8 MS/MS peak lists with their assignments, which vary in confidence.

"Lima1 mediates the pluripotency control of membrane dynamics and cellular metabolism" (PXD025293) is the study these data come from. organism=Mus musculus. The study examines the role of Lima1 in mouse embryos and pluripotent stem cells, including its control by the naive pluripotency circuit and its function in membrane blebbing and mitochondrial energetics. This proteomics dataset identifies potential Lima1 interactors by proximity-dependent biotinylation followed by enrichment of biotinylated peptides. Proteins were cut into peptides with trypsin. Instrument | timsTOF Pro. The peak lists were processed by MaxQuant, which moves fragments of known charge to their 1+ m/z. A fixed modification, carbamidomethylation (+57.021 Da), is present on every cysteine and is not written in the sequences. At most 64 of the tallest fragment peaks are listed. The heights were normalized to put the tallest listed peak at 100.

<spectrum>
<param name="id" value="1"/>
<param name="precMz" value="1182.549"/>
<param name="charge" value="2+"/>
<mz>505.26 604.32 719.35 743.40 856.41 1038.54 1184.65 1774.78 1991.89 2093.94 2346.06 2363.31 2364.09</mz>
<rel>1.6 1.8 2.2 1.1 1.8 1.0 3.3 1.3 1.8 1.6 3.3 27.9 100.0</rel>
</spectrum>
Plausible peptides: {"SALTFAGLCYFNYHDVGICR": 0.90}
Modifications: only the fixed ones
Formula: C106H154N28O30S2
Matched intensity: 74%
Bonds covered: 5 of 19
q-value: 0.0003
Protein match: Succinate dehydrogenase [ubiquinone] cytochrome b small subunit, mitochondrial (Sdhd, Q9CXV1)
Residues: 132-151
Matched peaks: y4 (505.26), y5 (604.32), y6 (719.35), y7 (856.41), y16 (1991.89), b8-H2O (743.40), p (2364.09)

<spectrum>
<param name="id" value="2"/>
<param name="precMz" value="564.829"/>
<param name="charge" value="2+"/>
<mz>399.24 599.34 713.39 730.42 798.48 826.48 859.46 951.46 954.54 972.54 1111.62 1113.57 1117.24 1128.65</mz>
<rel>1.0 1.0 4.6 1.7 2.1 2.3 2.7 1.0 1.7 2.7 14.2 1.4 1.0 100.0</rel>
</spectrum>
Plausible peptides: {"RLESLNIQR": 0.90}
Modifications: none
Formula: C47H85N17O15
Matched intensity: 86%
Bonds covered: 6 of 8
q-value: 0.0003
Protein match: Eukaryotic translation initiation factor 3 subunit A (Eif3a, P23116)
Residues: 581-589
Matched peaks: y6 (730.42), y7 (859.46), y8 (972.54), b3 (399.24), b6 (713.39), b7 (826.48), b8 (954.54), a7 (798.48), p (1128.65)

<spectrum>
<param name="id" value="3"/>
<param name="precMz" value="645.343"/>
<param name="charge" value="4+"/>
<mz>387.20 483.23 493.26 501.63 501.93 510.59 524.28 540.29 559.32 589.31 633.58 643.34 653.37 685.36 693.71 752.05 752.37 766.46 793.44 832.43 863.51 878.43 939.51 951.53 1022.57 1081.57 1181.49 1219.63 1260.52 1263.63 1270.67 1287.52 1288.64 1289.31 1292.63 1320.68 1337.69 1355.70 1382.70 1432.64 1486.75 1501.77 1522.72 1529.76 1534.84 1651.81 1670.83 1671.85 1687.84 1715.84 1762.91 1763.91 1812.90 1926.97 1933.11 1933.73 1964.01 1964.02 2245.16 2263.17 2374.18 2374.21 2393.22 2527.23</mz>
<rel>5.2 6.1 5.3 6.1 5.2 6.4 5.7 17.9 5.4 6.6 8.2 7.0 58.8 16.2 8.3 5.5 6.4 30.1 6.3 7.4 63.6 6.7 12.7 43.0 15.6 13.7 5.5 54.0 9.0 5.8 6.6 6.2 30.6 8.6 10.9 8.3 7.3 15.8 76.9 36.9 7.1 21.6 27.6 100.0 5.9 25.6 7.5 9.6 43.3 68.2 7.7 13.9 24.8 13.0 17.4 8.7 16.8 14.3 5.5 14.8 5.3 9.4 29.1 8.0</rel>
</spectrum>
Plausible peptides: {"REEGFPIRPHYFWPLLAGHQK": 0.90}
Modifications: none
Formula: C123H176N34O28
Matched intensity: 49%
Bonds covered: 8 of 20
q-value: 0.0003
Protein match: Leucine-rich PPR motif-containing protein, mitochondrial (Lrpprc, Q6PB66)
Residues: 430-450
Matched peaks: y5 (540.29), y6 (653.37), y7 (766.46), y8 (863.51), b8++ (493.26), b10 (1219.63), b11 (1382.70), b12 (1529.76), b12+++ (510.59), b13 (1715.84), b14 (1812.90), a3 (387.20), a12 (1501.77), a13 (1687.84)

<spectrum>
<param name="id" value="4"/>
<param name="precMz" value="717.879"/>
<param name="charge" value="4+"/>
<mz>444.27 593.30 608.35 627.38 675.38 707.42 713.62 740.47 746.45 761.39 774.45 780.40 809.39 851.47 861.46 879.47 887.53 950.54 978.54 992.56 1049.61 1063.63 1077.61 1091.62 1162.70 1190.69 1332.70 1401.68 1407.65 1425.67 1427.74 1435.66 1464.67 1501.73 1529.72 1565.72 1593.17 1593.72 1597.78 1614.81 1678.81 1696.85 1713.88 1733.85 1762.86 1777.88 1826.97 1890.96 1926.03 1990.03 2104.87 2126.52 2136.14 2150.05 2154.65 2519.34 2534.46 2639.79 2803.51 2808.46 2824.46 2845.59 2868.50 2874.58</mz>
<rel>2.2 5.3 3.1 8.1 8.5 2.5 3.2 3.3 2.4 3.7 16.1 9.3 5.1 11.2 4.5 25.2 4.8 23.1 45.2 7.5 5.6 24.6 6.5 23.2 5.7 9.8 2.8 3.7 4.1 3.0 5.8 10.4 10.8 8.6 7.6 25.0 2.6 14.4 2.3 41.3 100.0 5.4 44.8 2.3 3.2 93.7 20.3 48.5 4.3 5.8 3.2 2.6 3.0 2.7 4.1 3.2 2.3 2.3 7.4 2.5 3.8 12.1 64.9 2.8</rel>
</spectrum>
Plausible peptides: {"GFFKKGDVVIVLT(-h2o)GWRPGSGFTNTM(ox)R": 0.10, "GFFKKGDVVIVLTGWRPGSGFT(-h2o)NTM(ox)R": 0.05, "GFFKKGDVVIVLTGWRPGSGFTNT(-h2o)M(ox)R": 0.05, "GFFKKGDVVIVLTGWRPGS(-h2o)GFTNTM(ox)R": 0.05}
The site of the modification is ambiguous.
Matched peaks, taking the likeliest candidate: y12 (1425.67), y14 (1565.72), y15 (1678.81), y16 (1777.88), y16+++ (593.30), y17 (1890.96), y18 (1990.03), y24++ (1332.70), b5 (608.35), b7 (780.40), b8 (879.47), b9 (978.54), b10 (1091.62), b11 (1190.69), y12-H2O (1407.65), y13-H2O (1464.67), y14-CH4SO (1501.73), y15-CH4SO (1614.81), y16-CH4SO (1713.88), y17-CH4SO (1826.97), y18-CH4SO (1926.03), b8-H2O (861.46), a8 (851.47), a9 (950.54), a10 (1063.63), a11 (1162.70), p-NH3++++ (713.62), p (2868.50)

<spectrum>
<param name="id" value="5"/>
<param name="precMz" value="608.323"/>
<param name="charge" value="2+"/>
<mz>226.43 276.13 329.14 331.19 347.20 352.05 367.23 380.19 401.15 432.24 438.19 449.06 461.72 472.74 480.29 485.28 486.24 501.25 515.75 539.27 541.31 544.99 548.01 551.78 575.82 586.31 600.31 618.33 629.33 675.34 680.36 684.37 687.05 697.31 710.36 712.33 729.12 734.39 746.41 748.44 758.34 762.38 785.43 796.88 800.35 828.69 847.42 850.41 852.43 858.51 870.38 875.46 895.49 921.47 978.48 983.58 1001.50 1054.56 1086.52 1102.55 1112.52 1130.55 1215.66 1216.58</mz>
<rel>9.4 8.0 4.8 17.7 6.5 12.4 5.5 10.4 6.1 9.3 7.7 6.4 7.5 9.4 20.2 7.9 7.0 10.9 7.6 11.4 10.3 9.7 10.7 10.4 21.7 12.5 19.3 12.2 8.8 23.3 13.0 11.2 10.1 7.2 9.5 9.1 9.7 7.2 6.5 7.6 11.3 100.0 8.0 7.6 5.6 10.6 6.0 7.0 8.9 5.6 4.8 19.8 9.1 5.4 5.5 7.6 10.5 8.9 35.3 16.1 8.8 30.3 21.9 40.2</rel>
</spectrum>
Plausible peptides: {"LTGS(-h2o)LSGWTSPK": 0.80, "LT(-h2o)GSLSGWTSPK": 0.05}
The site of the modification is ambiguous.
Protein match: Aconitate hydratase, mitochondrial (Aco2, Q99KI0)
Residues: 234-245
Matched peaks, taking the likeliest candidate: y3 (331.19), y4 (432.24), y5 (618.33), y6 (675.34), y7 (762.38), y8 (875.46), y9++ (472.74), y10 (1001.50), y10++ (501.25), y11 (1102.55), y11++ (551.78), b6 (541.31), y5-H2O (600.31)

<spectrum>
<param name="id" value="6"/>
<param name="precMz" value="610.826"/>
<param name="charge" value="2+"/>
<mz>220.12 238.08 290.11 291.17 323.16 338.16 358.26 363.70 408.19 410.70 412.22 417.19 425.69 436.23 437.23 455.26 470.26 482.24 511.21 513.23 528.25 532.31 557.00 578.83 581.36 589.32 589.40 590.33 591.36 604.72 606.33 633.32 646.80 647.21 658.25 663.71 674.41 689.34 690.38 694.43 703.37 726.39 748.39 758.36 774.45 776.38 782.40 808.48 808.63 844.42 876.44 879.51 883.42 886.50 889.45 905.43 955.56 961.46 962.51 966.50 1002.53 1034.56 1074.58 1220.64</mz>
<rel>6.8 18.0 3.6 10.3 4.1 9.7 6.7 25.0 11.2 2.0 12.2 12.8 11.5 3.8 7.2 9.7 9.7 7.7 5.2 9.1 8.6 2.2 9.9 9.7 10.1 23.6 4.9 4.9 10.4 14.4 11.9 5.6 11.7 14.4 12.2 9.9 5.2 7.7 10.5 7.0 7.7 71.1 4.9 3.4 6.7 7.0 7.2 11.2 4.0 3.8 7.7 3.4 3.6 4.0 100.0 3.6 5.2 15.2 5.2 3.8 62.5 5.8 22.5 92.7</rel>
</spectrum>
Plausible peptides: {"FAIYHGSQGLK": 0.99}
Modifications: none
Formula: C57H85N15O15
Matched intensity: 49%
Bonds covered: 7 of 10
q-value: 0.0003
Protein match: Glycine dehydrogenase (decarboxylating), mitochondrial (Gldc, Q91W43)
Residues: 400-410
Matched peaks: y5 (532.31), y6 (589.32), y7 (726.39), y7++ (363.70), y8 (889.45), y9 (1002.53), b6 (689.34), b7 (776.38), b9 (961.46), y8-H2O++ (436.23), b7-H2O (758.36), p (1220.64)

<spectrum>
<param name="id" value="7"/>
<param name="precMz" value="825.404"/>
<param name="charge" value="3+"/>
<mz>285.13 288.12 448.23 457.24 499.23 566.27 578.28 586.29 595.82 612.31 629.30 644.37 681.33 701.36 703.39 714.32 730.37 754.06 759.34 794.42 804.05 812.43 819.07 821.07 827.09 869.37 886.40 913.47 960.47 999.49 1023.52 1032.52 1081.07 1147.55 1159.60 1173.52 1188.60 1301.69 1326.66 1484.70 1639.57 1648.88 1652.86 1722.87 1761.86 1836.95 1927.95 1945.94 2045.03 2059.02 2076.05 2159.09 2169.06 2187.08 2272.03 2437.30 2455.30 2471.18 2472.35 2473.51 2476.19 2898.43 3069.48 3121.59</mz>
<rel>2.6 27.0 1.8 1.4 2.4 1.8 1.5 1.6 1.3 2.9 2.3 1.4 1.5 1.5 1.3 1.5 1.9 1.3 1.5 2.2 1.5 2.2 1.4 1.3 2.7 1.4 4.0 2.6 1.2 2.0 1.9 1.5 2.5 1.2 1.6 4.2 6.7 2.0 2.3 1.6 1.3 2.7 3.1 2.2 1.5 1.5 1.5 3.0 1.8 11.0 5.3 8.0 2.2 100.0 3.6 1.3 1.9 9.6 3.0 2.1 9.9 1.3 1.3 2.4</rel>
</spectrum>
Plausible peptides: {"FHVDISLTQFIQEYSHLQPGD": 0.99}
Modifications: none
Formula: C113H164N28O35
Matched intensity: 66%
Bonds covered: 10 of 20
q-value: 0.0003
Protein match: Lysine--tRNA ligase (Kars1, Q99MN1)
Residues: 97-117
Matched peaks: y3 (288.12), y10 (1173.52), b2 (285.13), b4 (499.23), b5 (612.31), b7 (812.43), b8 (913.47), b8++ (457.24), b10 (1188.60), b11 (1301.69), b16 (1945.94), b17 (2059.02), b18 (2187.08), b6-H2O (681.33), b7-H2O (794.42), b8-H2O++ (448.23), b9-H2O (1023.52), b10-NH3++ (586.29), b16-H2O (1927.95), b18-H2O (2169.06), a18 (2159.09)

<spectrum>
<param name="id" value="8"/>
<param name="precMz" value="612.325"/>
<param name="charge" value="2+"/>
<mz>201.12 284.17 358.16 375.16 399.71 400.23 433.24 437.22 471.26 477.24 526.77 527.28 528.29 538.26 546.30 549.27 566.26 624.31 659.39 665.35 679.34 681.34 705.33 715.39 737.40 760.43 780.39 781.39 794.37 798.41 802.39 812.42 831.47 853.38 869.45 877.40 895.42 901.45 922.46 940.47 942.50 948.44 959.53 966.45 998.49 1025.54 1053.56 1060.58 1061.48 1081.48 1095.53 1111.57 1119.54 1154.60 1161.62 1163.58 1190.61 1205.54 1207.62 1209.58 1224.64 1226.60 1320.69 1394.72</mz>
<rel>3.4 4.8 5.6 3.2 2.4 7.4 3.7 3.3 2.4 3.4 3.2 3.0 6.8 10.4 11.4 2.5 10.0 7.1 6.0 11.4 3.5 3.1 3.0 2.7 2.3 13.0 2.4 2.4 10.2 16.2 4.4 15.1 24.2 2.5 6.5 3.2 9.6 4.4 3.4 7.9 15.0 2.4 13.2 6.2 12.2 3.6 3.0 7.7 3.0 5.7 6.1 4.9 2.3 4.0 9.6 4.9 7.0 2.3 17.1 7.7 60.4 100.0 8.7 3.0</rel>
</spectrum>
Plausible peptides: {"YTQATIYVHK": 0.99}
Modifications: none
Formula: C57H86N14O16
Matched intensity: 19%
Bonds covered: 7 of 9
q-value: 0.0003
Protein match: Ubiquitin carboxyl-terminal hydrolase 48 (Usp48, Q3V0C5)
Residues: 876-885
Matched peaks: y2 (284.17), y4 (546.30), y5 (659.39), y6 (760.43), y7 (831.47), y8 (959.53), y9 (1060.58), b8 (940.47), y8-NH3 (942.50), y8-H2O++ (471.26), b3-H2O (375.16)